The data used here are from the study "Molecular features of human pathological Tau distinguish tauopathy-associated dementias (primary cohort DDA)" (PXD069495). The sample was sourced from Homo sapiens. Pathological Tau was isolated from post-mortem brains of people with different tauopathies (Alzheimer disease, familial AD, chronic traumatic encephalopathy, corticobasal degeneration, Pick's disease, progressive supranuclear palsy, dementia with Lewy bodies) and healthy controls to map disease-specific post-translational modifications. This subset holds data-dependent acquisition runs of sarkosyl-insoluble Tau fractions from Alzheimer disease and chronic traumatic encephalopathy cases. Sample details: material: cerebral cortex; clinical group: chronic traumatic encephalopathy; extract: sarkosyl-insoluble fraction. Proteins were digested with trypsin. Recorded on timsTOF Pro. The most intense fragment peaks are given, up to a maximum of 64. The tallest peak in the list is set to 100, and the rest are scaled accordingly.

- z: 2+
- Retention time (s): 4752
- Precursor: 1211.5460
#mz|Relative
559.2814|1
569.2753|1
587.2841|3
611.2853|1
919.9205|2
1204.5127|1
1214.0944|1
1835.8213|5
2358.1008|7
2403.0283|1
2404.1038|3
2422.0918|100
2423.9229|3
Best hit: [Gln->pyro-Glu]-QFNLTPPIC[Propionamide]EQAEYHM[Oxidation]FQR - toss-up, 60%
What each peak is: 1835.8213 y14, 587.2841 b5, 569.2753 b5-H2O, 2422.0918 precursor